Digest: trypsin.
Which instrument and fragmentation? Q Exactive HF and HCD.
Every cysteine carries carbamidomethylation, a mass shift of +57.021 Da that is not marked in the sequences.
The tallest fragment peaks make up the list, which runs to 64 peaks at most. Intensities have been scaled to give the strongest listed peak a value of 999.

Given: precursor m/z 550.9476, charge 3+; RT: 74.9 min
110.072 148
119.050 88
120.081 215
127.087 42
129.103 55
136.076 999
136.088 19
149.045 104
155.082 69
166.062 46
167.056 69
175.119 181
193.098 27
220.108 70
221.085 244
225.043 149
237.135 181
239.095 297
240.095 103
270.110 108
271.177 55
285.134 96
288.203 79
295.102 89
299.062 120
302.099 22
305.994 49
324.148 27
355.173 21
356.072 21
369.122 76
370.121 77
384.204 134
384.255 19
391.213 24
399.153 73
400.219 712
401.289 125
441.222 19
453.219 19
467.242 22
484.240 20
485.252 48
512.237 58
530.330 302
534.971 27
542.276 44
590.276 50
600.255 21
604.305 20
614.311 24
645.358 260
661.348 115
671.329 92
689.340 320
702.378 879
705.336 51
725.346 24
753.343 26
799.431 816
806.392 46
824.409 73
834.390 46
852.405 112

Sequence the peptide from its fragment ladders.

The neutral mass calculated from the precursor m/z 550.9476 and charge 3+ is 1649.821 Da.

y ladder, read from the C-terminal end, beginning with water plus a proton (19.018):
y1 175.119: +156.101 = R
y2 288.203: +113.084 = L/I
y3 401.289: +113.086 = L/I
y4 530.330: +129.041 = E
y5 645.358: +115.028 = D
y6 702.378: +57.020 = G
y7 799.431: +97.053 = P
MH+ - last y ion: 851.40 = an unassigned stretch

Starting from a proton (1.007), the b series reads from the N-terminus:
b2 237.135: +236.128 = maybe H + V; order not shown
b3 384.204: +147.069 = F
b4 485.252: +101.048 = T
b6 689.340: +204.088 = maybe F + G; order not shown
b7 852.405: +163.065 = Y

That gives {236.128}FT{204.088}YPGDELLR; these steps do not settle the rest. Leu and Ile weigh the same, so both are written L.

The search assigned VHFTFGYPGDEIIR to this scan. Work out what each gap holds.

236.128: VH, 236.127 by calculation
204.088: FG, 204.090 by calculation
Peptide mass: 1649.820 Da (calculated).

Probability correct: 99%
Fragment ions: 136.08 (Y immonium); 702.38 (y6); 799.43 (y7); 400.22 (y7++); 689.34 (b6); 530.33 (y4); 645.36 (y5); 120.08 (F immonium); 175.12 (y1); 237.14 (b2); 110.07 (H immonium); 384.20 (b3); 401.29 (y3); 661.35 (a6); 852.41 (b7); 270.11 (int. PGD); 285.13 (int. HF); 671.33 (b6-H2O); 288.20 (y2); 824.41 (a7); 399.15 (int. PGDE); 155.08 (int. PG); 512.24 (int. PGDEI); 271.18 (y2-NH3); 485.25 (b4); 834.39 (b7-H2O); 127.09 (int. PG-CO); 614.31 (b5-H2O); 391.21 (y7-H2O++); 467.24 (b4-H2O); 302.10 (int. GDE)